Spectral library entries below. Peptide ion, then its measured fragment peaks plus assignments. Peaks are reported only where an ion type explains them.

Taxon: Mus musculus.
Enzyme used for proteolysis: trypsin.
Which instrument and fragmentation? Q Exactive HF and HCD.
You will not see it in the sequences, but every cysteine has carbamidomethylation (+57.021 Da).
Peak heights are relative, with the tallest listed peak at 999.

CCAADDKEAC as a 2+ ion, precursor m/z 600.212
133.043 929 a1
161.038 399 y1-H2O
179.049 999 y1
250.086 349 y2
258.109 139 int AAD
293.074 132 a2
321.069 611 b2
373.136 141 int AADD
392.106 556 b3
396.152 155 y7-NH3++
488.200 146 int DDKE
507.224 200 y4
622.251 201 y5
737.277 164 y6
808.316 200 y7
879.351 214 y8
Probability: 0.99

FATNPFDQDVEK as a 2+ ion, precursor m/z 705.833
120.081 999 imm. F
129.103 329 y1-H2O
130.087 135 y1-NH3
147.113 187 y1
173.092 46 int AT
191.118 451 a2
198.088 78 int TN-H2O
216.098 131 int TN
217.134 130 int PF-CO
219.113 363 b2
244.093 42 int DQ
245.129 62 int PF
258.145 107 y2-H2O
276.156 88 y2
302.150 166 b3-H2O
320.161 308 b3
359.120 87 int DQD
359.173 45 int NPF
360.156 151 int PFD
375.224 87 y3
458.188 43 int DQDV
488.215 131 int PFDQ
489.235 55 y8++
490.251 70 y4
506.189 46 int FDQD
601.283 50 y5-NH3
603.241 252 int PFDQD
618.312 78 y5
702.312 53 int PFDQDV
733.339 130 y6
880.406 167 y7
959.450 53 y8-H2O
977.459 470 y8
Probability: 0.99